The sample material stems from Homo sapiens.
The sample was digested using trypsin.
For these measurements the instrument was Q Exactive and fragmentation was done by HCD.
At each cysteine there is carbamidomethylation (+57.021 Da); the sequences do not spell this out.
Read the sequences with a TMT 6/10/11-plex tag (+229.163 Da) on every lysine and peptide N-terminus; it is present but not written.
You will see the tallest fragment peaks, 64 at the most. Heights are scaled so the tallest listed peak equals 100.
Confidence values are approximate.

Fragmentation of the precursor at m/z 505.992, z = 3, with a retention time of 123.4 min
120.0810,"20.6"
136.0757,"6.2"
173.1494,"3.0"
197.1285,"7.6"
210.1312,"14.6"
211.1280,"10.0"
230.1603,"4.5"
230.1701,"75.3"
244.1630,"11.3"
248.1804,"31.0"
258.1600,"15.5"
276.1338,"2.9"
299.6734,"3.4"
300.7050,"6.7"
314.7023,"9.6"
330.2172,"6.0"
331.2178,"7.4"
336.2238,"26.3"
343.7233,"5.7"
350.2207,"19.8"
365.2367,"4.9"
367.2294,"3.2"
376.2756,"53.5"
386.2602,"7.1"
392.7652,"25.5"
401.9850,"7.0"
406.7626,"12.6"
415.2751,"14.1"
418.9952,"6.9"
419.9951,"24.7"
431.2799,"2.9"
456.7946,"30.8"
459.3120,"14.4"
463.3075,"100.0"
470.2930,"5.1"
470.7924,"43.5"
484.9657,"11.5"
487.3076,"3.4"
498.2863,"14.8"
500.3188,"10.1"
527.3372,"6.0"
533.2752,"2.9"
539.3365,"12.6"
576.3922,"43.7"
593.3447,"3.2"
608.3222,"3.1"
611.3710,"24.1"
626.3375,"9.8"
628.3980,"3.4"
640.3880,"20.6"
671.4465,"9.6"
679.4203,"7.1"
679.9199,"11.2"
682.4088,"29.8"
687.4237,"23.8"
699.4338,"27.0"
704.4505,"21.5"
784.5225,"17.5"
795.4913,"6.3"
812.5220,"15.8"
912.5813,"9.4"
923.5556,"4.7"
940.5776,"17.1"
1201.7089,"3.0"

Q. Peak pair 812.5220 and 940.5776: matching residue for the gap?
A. The gap comes to 128.0556. The residue that fits is glutamine (Q), residue mass 128.0586.

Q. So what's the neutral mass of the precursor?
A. Taking the proton mass 1.00728 off the m/z and then multiplying by 3 gives 1514.954 Da.

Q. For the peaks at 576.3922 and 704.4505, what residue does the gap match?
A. It works out to 128.0583, which fits glutamine (Q) (residue mass 128.0586).

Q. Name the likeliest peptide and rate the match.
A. RELAIQISK - 99%

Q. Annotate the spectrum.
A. 230.1701 [cleaved tag]; 258.1600 [b2++]; 314.7023 [b3++]; 343.7233 [y4-H2O++]; 350.2207 [b4++]; 376.2756 [y1]; 406.7626 [b5++]; 463.3075 [y2]; 470.7924 [b6++]; 498.2863 [b2-NH3]; 500.3188 [prec-NH3+++]; 527.3372 [b7++]; 576.3922 [y3]; 611.3710 [b3-NH3]; 628.3980 [b3]; 682.4088 [b4-NH3]; 687.4237 [y4-NH3]; 699.4338 [b4]; 704.4505 [y4]; 784.5225 [a5]; 795.4913 [b5-NH3]; 812.5220 [b5]; 912.5813 [a6]; 923.5556 [b6-NH3]; 940.5776 [b6]

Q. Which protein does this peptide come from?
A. Integrin alpha-1 (ITGA1, P56199), residues 1125 to 1133.

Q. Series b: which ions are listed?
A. b2, b3, b4, b5, b6 and b7.

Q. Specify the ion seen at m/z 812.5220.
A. m/z 812.5220 corresponds to b5, i.e. the first 5 residues (RELAI), charge 1+.